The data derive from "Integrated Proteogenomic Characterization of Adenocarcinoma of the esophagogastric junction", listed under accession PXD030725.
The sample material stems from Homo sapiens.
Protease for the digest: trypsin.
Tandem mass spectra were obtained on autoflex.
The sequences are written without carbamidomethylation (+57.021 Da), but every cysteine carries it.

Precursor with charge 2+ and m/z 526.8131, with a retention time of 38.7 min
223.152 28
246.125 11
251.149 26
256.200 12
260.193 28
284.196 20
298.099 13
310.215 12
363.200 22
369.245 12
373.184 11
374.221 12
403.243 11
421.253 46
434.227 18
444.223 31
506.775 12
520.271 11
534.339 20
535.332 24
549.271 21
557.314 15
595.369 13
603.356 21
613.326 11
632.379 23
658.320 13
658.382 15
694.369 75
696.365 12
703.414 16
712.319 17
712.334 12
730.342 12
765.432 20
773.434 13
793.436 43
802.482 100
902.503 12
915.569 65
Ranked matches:
1. HIVALCVLK (prob. 0.99)
Mods: only the fixed ones
Formula: C48H85N13O11S
Precursor error: -9.1 ppm
Measured neutral mass: 1051.612 Da
Peptide ends: one end was not made by the enzyme
Explained peaks: 260.193 -> y2 | 632.379 -> y5 | 703.414 -> y6 | 802.482 -> y7 | 915.569 -> y8 | 251.149 -> b2 | 421.253 -> b4 | 534.339 -> b5 | 694.369 -> b6 | 793.436 -> b7 | 403.243 -> b4-H2O | 223.152 -> a2 | 284.196 -> int IVA | 444.223 -> int VALC